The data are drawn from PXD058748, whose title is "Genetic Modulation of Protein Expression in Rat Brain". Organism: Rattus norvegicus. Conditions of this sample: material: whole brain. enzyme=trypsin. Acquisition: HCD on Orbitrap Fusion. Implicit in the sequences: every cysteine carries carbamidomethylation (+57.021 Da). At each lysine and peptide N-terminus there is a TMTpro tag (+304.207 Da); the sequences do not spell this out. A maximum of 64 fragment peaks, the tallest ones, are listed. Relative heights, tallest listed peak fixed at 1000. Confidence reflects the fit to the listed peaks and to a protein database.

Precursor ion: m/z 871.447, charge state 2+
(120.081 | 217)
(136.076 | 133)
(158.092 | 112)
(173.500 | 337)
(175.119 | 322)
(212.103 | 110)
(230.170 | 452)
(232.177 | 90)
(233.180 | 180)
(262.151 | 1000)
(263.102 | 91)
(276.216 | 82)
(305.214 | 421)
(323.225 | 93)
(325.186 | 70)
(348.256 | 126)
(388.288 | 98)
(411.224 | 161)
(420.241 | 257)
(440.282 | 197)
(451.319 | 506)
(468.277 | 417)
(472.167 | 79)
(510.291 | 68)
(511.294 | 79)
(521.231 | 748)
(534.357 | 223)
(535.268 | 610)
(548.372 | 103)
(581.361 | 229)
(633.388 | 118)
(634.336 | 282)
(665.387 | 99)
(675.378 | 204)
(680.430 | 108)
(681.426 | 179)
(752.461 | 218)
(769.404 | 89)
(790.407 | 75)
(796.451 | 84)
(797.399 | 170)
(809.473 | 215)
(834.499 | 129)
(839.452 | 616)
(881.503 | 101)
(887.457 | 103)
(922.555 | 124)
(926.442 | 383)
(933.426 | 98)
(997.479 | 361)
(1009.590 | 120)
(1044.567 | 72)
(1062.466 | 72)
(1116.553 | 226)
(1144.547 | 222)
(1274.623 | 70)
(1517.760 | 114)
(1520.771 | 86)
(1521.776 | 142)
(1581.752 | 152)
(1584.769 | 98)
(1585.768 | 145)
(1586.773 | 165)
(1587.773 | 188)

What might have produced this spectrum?
  DDVYEAFM(+15.99)K, 0.99

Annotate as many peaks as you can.
parent-CH4SO++ 839.452, b2 535.268, y1 451.319, intact tag 305.214, b5 926.442, b6 997.479, b3 634.336, b1 420.241, a7 1116.553, y2-CH4SO 534.357, b7 1144.547, y4-CH4SO 752.461, immonium F 120.081, y3-CH4SO 681.426, b4 797.399, immonium Y 136.076, y5-CH4SO 881.503, a4 769.404, y6-CH4SO 1044.567

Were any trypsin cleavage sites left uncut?
No missed cleavages.

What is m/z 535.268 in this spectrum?
Peak at m/z 535.268, assigned b2: the first 2 residues (DD), charge 1+.